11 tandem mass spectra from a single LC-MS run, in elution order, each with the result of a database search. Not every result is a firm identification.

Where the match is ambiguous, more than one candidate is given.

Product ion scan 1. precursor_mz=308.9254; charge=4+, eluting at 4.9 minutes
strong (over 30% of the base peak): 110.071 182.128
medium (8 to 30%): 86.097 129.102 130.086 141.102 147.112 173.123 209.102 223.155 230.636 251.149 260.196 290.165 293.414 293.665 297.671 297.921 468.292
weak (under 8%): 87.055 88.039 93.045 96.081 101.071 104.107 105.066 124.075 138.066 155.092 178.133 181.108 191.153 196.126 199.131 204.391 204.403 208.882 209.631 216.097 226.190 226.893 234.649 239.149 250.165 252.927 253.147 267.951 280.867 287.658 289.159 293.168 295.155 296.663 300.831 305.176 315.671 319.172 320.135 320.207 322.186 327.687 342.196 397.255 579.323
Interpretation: HLK[Carbamidomethyl]NSQAHLK
Probability: 0.70
Other candidates: none close
Ion assignments:
m/z 86.097: imm L/I
m/z 87.055: imm N
m/z 101.071: imm Q
m/z 110.071: imm H
m/z 129.102: y1-H2O+
m/z 130.086: y1-NH3+
m/z 147.112: y1+
m/z 181.108: int. AH-CO
m/z 199.131: y3++
m/z 209.102: int. AH
m/z 209.631: b3-H2O++
m/z 216.097: int. SQ
m/z 223.155: a2+
m/z 234.649: y4++
m/z 251.149: b2+
m/z 260.196: y2+
m/z 290.165: y5-NH3++
m/z 319.172: b5++
m/z 322.186: int. AHL
m/z 342.196: y6++
m/z 397.255: y3+
m/z 468.292: y4+
m/z 579.323: y5-NH3+

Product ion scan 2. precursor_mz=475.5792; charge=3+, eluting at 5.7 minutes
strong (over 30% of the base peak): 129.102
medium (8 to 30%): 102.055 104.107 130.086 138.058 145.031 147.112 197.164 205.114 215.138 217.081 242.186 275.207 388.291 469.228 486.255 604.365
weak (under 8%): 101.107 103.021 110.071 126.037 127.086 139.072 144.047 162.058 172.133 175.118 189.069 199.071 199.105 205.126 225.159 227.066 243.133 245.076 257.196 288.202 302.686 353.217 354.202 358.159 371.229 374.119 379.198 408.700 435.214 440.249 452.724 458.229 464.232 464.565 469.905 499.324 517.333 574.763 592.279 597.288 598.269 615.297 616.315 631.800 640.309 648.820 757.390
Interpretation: KKLELELEELK + an iron(III) ion in place of three protons (+52.911 Da) (site open)
Probability: 0.60
Other candidates: none close
Ion assignments:
m/z 101.107: a1+
m/z 102.055: imm E
m/z 129.102: b2++
m/z 130.086: y1-NH3+
m/z 147.112: y1+
m/z 242.186: y2-H2O+
m/z 257.196: b2+
m/z 371.229: b6++
m/z 469.905: precursor-NH3+++
m/z 499.324: b4+
m/z 574.763: b9-NH3++
m/z 640.309: y10-NH3++
m/z 648.820: y10++

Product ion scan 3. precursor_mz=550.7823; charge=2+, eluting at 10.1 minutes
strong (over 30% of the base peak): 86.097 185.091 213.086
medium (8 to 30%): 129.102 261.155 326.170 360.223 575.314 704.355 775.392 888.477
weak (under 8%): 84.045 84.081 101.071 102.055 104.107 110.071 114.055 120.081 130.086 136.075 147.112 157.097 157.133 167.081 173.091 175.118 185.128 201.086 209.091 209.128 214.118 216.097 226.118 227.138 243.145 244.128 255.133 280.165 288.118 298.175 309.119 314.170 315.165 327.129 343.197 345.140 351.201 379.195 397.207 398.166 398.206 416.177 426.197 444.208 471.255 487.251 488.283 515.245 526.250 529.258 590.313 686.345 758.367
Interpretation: [Delta:H(2)C(2)]-ADIAESQVNK
Probability: 0.85
Other candidates: none close
Modifications: an acetaldehyde adduct on the N-terminus; Mass error: -0.8 ppm; Cleavages seen: 8 of 9; Residues whose order the peaks leave open: A1-D2
Ion assignments:
m/z 84.045: imm E-H2O
m/z 84.081: imm K-NH3
m/z 86.097: imm L/I
m/z 101.071: imm Q
m/z 102.055: imm E
m/z 129.102: y1-H2O+
m/z 130.086: y1-NH3+
m/z 147.112: y1+
m/z 157.133: int. IA-CO
m/z 173.091: int. AE-CO
m/z 185.091: a2+
m/z 185.128: int. IA
m/z 201.086: int. AE
m/z 213.086: b2+
m/z 214.118: int. VN
m/z 216.097: int. SQ
m/z 243.145: y2-H2O+
m/z 244.128: y2-NH3+
m/z 261.155: y2+
m/z 288.118: int. AES
m/z 298.175: a3+
m/z 314.170: int. IAE
m/z 315.165: int. SQV
m/z 326.170: b3+
m/z 327.129: int. ESQ-H2O
m/z 343.197: y3-NH3+
m/z 345.140: int. ESQ
m/z 360.223: y3+
m/z 379.195: b4-H2O+
m/z 397.207: b4+
m/z 416.177: int. AESQ
m/z 444.208: int. ESQV
m/z 471.255: y4-NH3+
m/z 488.283: y4+
m/z 526.250: b5+
m/z 575.314: y5+
m/z 686.345: y6-H2O+
m/z 704.355: y6+
m/z 758.367: y7-NH3+
m/z 775.392: y7+
m/z 888.477: y8+

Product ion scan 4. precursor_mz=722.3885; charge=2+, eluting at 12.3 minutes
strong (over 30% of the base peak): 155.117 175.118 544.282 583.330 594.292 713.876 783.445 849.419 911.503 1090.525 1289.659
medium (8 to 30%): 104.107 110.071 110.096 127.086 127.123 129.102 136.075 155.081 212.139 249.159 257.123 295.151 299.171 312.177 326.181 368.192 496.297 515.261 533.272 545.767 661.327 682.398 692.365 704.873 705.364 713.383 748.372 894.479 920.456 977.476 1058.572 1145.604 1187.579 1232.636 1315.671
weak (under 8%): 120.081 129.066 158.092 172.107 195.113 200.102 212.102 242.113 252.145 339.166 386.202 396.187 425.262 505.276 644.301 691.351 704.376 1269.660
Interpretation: [Delta:H(2)C(2)]-KGSSFQTVSALHR
Probability: 0.90
Other candidates: none close
Modifications: an acetaldehyde adduct on the N-terminus; Mass error: -0.4 ppm; Cleavages seen: 12 of 12; Residues whose order the peaks leave open: none
Ion assignments:
m/z 110.071: imm H
m/z 120.081: imm F
m/z 127.123: a1+
m/z 155.117: b1+
m/z 158.092: y1-NH3+
m/z 175.118: y1+
m/z 195.113: b2-NH3+
m/z 212.139: b2+
m/z 295.151: y2-NH3+
m/z 299.171: b3+
m/z 312.177: y2+
m/z 368.192: b4-H2O+
m/z 386.202: b4+
m/z 425.262: y3+
m/z 496.297: y4+
m/z 505.276: a5+
m/z 515.261: b5-H2O+
m/z 533.272: b5+
m/z 583.330: y5+
m/z 644.301: b6-NH3+
m/z 661.327: b6+
m/z 682.398: y6+
m/z 713.383: precursor-H2O++
m/z 713.876: precursor-NH3++
m/z 783.445: y7+
m/z 894.479: y8-NH3+
m/z 911.503: y8+
m/z 1058.572: y9+
m/z 1145.604: y10+
m/z 1232.636: y11+
m/z 1269.660: b12+
m/z 1289.659: y12+

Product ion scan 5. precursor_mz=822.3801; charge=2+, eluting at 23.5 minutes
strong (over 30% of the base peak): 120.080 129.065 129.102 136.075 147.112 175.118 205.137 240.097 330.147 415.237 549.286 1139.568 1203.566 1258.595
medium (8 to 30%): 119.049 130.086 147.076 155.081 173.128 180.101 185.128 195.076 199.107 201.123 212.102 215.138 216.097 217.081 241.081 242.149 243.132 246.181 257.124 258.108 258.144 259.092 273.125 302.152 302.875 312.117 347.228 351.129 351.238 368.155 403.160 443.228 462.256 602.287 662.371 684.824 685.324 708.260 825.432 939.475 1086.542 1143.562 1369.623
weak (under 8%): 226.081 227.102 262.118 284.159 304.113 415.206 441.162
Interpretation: EQQN[Deamidated]GFNYLSDTVK
Probability: 0.90
Other candidates: none close
Modifications: deamidation on N4; Molecular formula: C71H106N18O27; Mass error: -1.1 ppm; Cleavages seen: 12 of 13; Residues whose order the peaks leave open: E1-Q2
Ion assignments:
m/z 120.080: imm F
m/z 129.102: y1-H2O+
m/z 130.086: y1-NH3+
m/z 136.075: imm Y
m/z 147.112: y1+
m/z 240.097: b2-H2O+
m/z 241.081: b2-NH3+
m/z 246.181: y2+
m/z 258.108: b2+
m/z 304.113: int. SDT
m/z 347.228: y3+
m/z 368.155: b3-H2O+
m/z 462.256: y4+
m/z 549.286: y5+
m/z 662.371: y6+
m/z 684.824: y12-H2O++
m/z 685.324: y12-H2O++ M+1
m/z 825.432: y7+
m/z 939.475: y8+
m/z 1086.542: y9+
m/z 1143.562: y10+
m/z 1258.595: y11+
m/z 1369.623: y12-NH3+

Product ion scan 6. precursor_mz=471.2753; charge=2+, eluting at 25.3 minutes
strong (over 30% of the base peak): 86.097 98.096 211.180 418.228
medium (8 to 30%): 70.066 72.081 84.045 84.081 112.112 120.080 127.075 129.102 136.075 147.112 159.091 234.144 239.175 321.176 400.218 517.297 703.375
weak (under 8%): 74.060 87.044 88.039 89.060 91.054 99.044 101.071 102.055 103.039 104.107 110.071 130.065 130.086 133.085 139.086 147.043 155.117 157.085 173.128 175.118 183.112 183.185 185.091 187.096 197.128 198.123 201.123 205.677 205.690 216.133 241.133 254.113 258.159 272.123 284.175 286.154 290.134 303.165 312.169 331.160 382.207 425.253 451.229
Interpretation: [Delta:H(2)C(2)]-LVWVPSSK
Probability: 0.90
Other candidates: none close
Modifications: an acetaldehyde adduct on the N-terminus; Mass error: -2.3 ppm; Cleavages seen: 6 of 7; From protein: Myosin-9 (Myh9, Q8VDD5); Species: Mus musculus; Residues whose order the peaks leave open: L1-V2
Ion assignments:
m/z 70.066: imm P
m/z 72.081: imm V
m/z 84.081: imm K-NH3
m/z 86.097: imm L/I
m/z 112.112: a1+
m/z 129.102: y1-H2O+
m/z 130.086: y1-NH3+
m/z 147.112: y1+
m/z 159.091: imm W
m/z 185.091: int. PS
m/z 197.128: int. VP
m/z 211.180: a2+
m/z 216.133: y2-H2O+
m/z 234.144: y2+
m/z 239.175: b2+
m/z 254.113: int. PSS-H2O
m/z 258.159: int. VW-CO
m/z 272.123: int. PSS
m/z 286.154: int. VW
m/z 303.165: y3-H2O+
m/z 321.176: y3+
m/z 400.218: y4-H2O+
m/z 418.228: y4+
m/z 425.253: b3+
m/z 517.297: y5+
m/z 703.375: y6+

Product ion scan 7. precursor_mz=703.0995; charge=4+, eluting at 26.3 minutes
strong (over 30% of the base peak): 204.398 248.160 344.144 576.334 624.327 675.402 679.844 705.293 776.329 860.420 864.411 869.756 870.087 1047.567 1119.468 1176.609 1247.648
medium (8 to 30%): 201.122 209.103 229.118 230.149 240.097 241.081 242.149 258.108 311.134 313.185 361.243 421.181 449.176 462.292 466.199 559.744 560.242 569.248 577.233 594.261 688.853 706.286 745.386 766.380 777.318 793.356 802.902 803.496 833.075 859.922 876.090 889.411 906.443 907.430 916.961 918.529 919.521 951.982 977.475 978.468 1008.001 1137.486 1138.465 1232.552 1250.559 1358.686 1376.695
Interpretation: ALQEAHQQALDDLQ[Deamidated]AEEDKVNTLTK
Probability: 0.99
Other candidates: none close
Modifications: deamidation on Q14; Molecular formula: C118H193N33O46; Mass error: -3.1 ppm; Cleavages seen: 18 of 24; Residues whose order the peaks leave open: A1-Q3, E4-A5, H6-Q8, T24-K25
Ion assignments:
m/z 201.122: int. LD-CO
m/z 209.103: int. AH
m/z 229.118: int. LD
m/z 230.149: y2-H2O+
m/z 240.097: int. QE-H2O
m/z 242.149: int. LQ
m/z 248.160: y2+
m/z 258.108: int. QE
m/z 313.185: b3+
m/z 344.144: int. LDD
m/z 361.243: y3+
m/z 462.292: y4+
m/z 576.334: y5+
m/z 624.327: y11++
m/z 675.402: y6+
m/z 679.844: y12-H2O++
m/z 688.853: y12++
m/z 745.386: y13++
m/z 766.380: y20+++
m/z 802.902: y14++
m/z 803.496: y7+
m/z 833.075: y22+++
m/z 860.420: y15++
m/z 889.411: b8-NH3+
m/z 906.443: b8+
m/z 916.961: y16++
m/z 918.529: y8+
m/z 977.475: b9+
m/z 1008.001: y18-NH3++
m/z 1047.567: y9+
m/z 1176.609: y10+
m/z 1247.648: y11+
m/z 1358.686: y12-H2O+
m/z 1376.695: y12+

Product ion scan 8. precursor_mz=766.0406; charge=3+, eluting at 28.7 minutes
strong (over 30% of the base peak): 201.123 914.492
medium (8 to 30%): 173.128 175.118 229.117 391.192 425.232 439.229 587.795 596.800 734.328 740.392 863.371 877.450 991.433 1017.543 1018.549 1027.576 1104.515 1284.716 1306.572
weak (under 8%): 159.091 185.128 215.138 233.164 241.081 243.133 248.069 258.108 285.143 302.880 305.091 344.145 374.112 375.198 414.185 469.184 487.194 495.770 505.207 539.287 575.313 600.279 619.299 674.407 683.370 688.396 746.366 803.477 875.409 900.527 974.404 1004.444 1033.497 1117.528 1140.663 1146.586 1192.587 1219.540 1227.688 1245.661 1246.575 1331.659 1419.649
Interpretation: [Acetyl]-IRELEGHISDLQEDLDSER
Probability: 0.80
Other candidates: none close
Ion assignments:
m/z 175.118: y1+
m/z 344.145: int. DLD
m/z 391.192: y3+
m/z 439.229: b7++
m/z 495.770: b8++
m/z 539.287: b9++
m/z 587.795: b10-H2O++
m/z 596.800: b10++
m/z 619.299: y5+
m/z 683.370: b5+
m/z 734.328: y6+
m/z 740.392: b6+
m/z 863.371: y7+
m/z 877.450: b7+
m/z 974.404: y8-NH3+
m/z 991.433: y8+
m/z 1104.515: y9+
m/z 1192.587: b10+
m/z 1219.540: y10+
m/z 1306.572: y11+
m/z 1419.649: y12+

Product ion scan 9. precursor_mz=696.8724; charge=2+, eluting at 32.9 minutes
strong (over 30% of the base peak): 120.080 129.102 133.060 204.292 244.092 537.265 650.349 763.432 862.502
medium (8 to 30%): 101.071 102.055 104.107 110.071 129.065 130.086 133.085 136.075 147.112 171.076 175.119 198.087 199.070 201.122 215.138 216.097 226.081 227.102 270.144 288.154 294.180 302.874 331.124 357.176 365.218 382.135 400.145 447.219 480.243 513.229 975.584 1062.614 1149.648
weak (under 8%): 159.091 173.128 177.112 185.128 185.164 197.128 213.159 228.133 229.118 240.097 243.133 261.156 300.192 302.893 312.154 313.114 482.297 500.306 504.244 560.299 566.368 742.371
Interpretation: N[Deamidated]QSSLVLIGDAFK
Probability: 0.55
Other candidates: NQ[Deamidated]SSLVLIGDAFK (0.45)
From protein: Myomesin 2 (Myom2, Q14BI5); Species: Mus musculus
Ion assignments for the first candidate:
m/z 101.071: imm Q
m/z 120.080: imm F
m/z 129.102: y1-H2O+
m/z 130.086: y1-NH3+
m/z 147.112: y1+
m/z 173.128: int. SL-CO
m/z 185.164: int. LV-CO
m/z 201.122: int. SL
m/z 213.159: int. LV
m/z 216.097: a2+
m/z 226.081: b2-H2O+
m/z 244.092: b2+
m/z 270.144: int. SSL-H2O
m/z 288.154: int. SSL
m/z 294.180: y2+
m/z 300.192: int. SLV
m/z 313.114: b3-H2O+
m/z 331.124: b3+
m/z 357.176: int. IGDA
m/z 365.218: y3+
m/z 400.145: b4-H2O+
m/z 480.243: y4+
m/z 513.229: b5-H2O+
m/z 537.265: y5+
m/z 650.349: y6+
m/z 763.432: y7+
m/z 862.502: y8+
m/z 975.584: y9+
m/z 1062.614: y10+
m/z 1149.648: y11+

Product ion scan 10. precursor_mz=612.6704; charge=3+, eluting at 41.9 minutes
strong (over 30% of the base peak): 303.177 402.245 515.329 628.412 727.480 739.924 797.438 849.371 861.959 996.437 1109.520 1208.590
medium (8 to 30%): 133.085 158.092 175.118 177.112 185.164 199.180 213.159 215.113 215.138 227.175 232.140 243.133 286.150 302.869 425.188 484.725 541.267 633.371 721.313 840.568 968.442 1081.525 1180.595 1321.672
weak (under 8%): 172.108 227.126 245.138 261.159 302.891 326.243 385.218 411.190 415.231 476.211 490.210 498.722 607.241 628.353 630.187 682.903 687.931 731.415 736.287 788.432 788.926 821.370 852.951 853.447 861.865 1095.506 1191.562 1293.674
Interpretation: no peptide assigned

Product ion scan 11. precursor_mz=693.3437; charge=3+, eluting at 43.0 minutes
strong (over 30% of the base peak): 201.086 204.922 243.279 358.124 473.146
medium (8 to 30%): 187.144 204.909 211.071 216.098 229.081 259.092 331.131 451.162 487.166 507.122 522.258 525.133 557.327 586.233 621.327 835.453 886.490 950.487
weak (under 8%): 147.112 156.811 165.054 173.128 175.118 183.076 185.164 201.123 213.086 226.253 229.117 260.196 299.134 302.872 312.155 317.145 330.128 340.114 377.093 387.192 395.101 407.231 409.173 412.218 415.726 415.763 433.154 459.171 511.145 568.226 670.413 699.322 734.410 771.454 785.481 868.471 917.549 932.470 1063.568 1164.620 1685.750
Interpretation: [Acetyl]-DAEEVISQTIDTIVDM[Oxidation]IK
Probability: 0.80
Other candidates: none close
Ion assignments:
m/z 147.112: y1+
m/z 201.086: a2+
m/z 211.071: b2-H2O+
m/z 229.081: b2+
m/z 260.196: y2+
m/z 299.134: int. SQT-H2O
m/z 317.145: int. SQT
m/z 330.128: a3+
m/z 340.114: b3-H2O+
m/z 358.124: b3+
m/z 407.231: y3+
m/z 459.171: a4+
m/z 487.166: b4+
m/z 522.258: y4+
m/z 557.327: y5-CH4SO+
m/z 568.226: b5-H2O+
m/z 586.233: b5+
m/z 621.327: y5+
m/z 670.413: y6-CH4SO+
m/z 699.322: b6+
m/z 734.410: y6+
m/z 771.454: y7-CH4SO+
m/z 835.453: y7+
m/z 886.490: y8-CH4SO+
m/z 932.470: y8-H2O+
m/z 950.487: y8+
m/z 1063.568: y9+
m/z 1164.620: y10+

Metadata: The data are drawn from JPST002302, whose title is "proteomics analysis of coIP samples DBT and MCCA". Derived from Mus musculus. Conditions of this sample: genotype: wild type; treatment: anti-MCCA antibody pull-down. Proteolysis: trypsin. The mass spectrometer used was Q Exactive, with HCD as the fragmentation method.